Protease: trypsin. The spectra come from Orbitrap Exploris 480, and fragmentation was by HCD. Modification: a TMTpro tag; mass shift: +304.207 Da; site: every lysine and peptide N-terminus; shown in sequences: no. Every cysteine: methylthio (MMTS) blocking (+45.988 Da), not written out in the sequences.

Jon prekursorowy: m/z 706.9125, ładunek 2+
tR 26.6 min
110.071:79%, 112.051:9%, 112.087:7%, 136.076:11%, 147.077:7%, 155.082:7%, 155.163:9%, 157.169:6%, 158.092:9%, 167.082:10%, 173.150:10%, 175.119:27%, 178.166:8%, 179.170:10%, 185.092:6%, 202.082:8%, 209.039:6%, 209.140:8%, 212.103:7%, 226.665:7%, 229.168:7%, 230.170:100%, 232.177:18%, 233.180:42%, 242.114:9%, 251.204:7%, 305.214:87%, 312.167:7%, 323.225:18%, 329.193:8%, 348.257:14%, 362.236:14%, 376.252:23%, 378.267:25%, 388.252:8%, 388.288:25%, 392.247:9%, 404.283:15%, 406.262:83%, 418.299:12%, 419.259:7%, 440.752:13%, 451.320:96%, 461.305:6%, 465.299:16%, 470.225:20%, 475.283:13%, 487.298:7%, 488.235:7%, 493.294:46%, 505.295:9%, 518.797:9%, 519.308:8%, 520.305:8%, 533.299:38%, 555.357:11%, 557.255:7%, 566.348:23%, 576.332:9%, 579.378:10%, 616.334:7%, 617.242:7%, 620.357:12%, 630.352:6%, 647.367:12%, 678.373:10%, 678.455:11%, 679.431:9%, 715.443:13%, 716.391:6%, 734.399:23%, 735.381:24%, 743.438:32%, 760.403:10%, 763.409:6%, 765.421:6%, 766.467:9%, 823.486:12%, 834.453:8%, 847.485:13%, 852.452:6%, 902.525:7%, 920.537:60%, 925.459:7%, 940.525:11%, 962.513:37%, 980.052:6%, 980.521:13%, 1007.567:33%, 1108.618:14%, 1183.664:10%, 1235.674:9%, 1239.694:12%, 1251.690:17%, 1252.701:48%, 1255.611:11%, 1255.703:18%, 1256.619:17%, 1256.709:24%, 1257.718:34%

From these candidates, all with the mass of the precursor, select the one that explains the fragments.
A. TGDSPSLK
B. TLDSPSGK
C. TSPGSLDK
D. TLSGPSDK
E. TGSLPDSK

C = TSPGSLDK.

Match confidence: very high
Marked peaks: y1 at 451.320, y2 at 566.348, y3 at 679.431, y4 at 766.467, y5 at 823.486, y6 at 920.537, y7 at 1007.567, b1 at 406.262, b2 at 493.294, b4 at 647.367, b5 at 734.399, b6 at 847.485, b7 at 962.513, y6-H2O at 902.525, b2-H2O at 475.283, b5-H2O at 716.391, a1 at 378.267, a2 at 465.299, internal-SPG at 242.114, internal-PGSLD at 470.225, intact tag at 305.214